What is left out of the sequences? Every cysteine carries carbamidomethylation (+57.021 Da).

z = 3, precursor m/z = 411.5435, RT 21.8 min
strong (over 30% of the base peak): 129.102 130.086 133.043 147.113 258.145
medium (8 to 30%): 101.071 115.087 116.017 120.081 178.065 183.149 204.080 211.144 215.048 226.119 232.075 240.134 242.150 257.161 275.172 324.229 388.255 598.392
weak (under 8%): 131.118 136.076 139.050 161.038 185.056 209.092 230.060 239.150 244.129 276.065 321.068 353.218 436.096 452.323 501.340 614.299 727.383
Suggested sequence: ACCDKPLLQK
Conf.: firm
Mods: only the fixed ones
Formula: C51H89N15O16S2
Calculated mass: 1231.6053 Da
Matched intensity: 59%
Source protein: Albumin (ALB, P35747)
Organism: Equus caballus
Identified fragments:
101.071,Imm-Q
129.102,y1-H2O
130.086,y1-NH3
133.043,Imm-C(cam)
147.113,y1
204.080,a2
232.075,b2
257.161,y2-H2O
258.145,y2-NH3
275.172,y2
324.229,internal PLL
388.255,y3
436.096,internal CCD
452.323,internal KPLL
501.340,y4
598.392,y5

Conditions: The sample material stems from Equus caballus. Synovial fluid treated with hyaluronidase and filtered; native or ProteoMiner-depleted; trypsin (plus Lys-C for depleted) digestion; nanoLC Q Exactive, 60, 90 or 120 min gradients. Experimental condition: material: synovial fluid; extract: native (no depletion). Protease for the digest: trypsin. The spectra were recorded on Q Exactive.